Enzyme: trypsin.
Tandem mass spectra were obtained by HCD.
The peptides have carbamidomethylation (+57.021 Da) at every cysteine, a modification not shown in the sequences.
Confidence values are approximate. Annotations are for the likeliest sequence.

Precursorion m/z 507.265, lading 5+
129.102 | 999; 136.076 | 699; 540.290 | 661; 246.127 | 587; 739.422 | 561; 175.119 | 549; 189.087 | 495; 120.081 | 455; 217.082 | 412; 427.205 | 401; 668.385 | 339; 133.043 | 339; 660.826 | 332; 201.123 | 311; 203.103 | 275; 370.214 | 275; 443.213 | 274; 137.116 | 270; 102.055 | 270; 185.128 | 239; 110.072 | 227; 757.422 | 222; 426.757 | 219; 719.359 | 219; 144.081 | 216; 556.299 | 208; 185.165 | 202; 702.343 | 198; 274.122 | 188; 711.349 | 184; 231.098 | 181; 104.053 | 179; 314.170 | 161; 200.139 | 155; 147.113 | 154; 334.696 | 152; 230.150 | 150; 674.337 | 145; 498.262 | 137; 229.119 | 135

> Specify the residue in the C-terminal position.
It is arginine (R).

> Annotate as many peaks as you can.
y(1)+ +R 175.119; y(3)+ +HD 427.205; y(4)+ +L 540.290; y(5)+ +K 668.385; y(5)++ 334.696; y(6)+ +A 739.422; y(6)++ 370.214; y(7)++ +L 426.757; b(2)+ +SE 217.082; b(6)+ 674.337; b(11)++ 660.826; b(12)++ +T 711.349; y(8)-NH3++ 498.262; b(12)-H2O++ 702.343; a(2)+ 189.087; int LA 185.128; int AK 200.139; int TV 201.123; int ET-CO 203.103; int DL 229.119; int TK 230.150; int ET 231.098; int CL-CO 246.127; int CL 274.122; imm(E) 102.055; imm(H) 110.072; imm(F) 120.081; imm(C(cam)) 133.043

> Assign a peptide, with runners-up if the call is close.
SETKDLLFRDDTVCLAKLHDR
Posterior probability: 99%
Other candidates: none in contention

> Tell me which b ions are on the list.
b2, b6, b11 and b12.

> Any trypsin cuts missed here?
Yes, 3; the enzyme did not cut after K4, R9 and K17.

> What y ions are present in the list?
y1, y3, y4, y5, y6 and y7.

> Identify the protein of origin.
Serotransferrin (TF, P02787), residues 643 to 663.